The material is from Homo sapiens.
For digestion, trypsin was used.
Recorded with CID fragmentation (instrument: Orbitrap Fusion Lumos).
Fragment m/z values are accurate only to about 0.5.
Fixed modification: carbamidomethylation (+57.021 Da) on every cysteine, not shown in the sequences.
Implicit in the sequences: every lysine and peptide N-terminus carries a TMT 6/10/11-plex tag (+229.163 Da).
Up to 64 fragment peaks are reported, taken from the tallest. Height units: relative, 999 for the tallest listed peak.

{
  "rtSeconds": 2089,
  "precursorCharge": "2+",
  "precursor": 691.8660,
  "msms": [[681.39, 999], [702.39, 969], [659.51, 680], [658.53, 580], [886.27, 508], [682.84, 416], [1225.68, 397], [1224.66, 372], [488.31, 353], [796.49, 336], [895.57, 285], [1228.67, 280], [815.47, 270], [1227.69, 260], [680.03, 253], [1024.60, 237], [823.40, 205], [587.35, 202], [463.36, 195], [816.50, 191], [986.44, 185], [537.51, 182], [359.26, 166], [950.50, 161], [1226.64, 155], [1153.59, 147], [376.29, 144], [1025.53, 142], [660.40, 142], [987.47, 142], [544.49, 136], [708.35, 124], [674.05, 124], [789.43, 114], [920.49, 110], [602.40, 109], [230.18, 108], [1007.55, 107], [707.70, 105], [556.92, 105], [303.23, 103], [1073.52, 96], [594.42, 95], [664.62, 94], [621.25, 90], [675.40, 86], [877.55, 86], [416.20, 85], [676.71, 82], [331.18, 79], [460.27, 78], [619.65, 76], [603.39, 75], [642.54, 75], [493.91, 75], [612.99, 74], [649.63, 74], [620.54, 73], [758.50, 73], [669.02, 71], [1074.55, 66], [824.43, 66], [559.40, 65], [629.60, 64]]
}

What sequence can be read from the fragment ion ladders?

Converting the precursor at m/z 691.8660 (2+) to neutral mass gives 1381.717 Da.

y ions: C-terminus first, starting mass water plus a proton (19.018):
y1 376.29: +357.27 = K(+229.16)
y2 463.36: +87.07 = S
y3 594.42: +131.06 = M
y4 681.39: +86.97 = S
y5 796.49: +115.10 = D
y6 895.57: +99.08 = V
y7 1024.60: +129.03 = E
Remainder from the last y ion to MH+: 358.12 = E with the terminal +229.16

With a proton (1.007) as the starting point, the b ladder from the N-terminus reads:
b1 359.26: +358.25 = E with the terminal +229.16
b2 488.31: +129.05 = E
b3 587.35: +99.04 = V
b4 702.39: +115.04 = D
b5 789.43: +87.04 = S
b6 920.49: +131.06 = M
b7 1007.55: +87.06 = S
Subtracting water and the last b ion from MH+: 357.16 = K(+229.16)

The assignment is EEVDSMSK, and calculation gives its mass as 1381.716 Da.

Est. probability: 99%
Fragment annotation: y4 = 681.39; b4 = 702.39; precursor-H2O 2+ = 682.84; b2 = 488.31; y5 = 796.49; y6 = 895.57; y7 = 1024.60; b3 = 587.35; y2 = 463.36; b1 = 359.26; y1 = 376.29; y7 isotope = 1025.53; b5 = 789.43; b6 = 920.49; b7 = 1007.55; y3 = 594.42; y6-H2O = 877.55; a1 = 331.18; a2 = 460.27; a3 = 559.40